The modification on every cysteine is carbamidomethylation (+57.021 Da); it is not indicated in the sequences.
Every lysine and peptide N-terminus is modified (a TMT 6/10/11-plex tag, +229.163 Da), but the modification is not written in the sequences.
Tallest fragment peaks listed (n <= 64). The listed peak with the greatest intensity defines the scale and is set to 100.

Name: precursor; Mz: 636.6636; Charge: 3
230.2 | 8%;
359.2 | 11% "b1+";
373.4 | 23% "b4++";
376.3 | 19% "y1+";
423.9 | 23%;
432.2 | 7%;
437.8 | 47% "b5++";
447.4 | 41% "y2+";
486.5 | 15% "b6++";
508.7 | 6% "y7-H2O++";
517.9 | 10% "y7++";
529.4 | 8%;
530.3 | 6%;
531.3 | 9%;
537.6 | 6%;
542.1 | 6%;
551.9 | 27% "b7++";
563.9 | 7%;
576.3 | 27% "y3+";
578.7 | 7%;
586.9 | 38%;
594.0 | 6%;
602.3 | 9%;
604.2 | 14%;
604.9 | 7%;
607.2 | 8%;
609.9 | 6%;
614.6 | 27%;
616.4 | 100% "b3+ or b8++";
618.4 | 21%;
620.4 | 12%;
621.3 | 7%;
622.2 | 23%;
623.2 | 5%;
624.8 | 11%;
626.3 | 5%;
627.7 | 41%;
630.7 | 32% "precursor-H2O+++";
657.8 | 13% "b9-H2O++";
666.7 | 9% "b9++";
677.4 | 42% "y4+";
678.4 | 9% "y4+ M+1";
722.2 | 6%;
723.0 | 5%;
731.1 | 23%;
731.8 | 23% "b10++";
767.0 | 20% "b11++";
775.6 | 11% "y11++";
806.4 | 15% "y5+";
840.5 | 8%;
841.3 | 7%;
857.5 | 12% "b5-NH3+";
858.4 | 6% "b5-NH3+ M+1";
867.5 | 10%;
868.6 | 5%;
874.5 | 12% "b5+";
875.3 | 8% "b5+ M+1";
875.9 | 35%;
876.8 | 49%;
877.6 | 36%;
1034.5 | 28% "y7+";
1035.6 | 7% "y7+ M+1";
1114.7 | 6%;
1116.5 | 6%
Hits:
1) ERTEEPMETEAK (0.99)
Modifications: only the fixed ones
Molecular formula: C74[13C]8H136N18[15N]2O29S
Calculated mass: 1906.9712 Da
Error: -1.2 ppm
Bonds covered: 9 of 11
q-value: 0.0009
Species: Mus musculus
Precursor neutral mass: 1906.969 Da
Stretches of unproven order: R2-E4

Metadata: The sample material stems from Mus musculus. Sample details: strain: embryonic stem cells; material: cells; extract: CAPTURE2.0 biotin pull-down (biotinylated dCas9 with MIR-targeting sgRNAs). For digestion, trypsin was used. The instrument was Orbitrap Eclipse, and the fragmentation method was CID. MS2 resolution: low (0.5 m/z tolerance).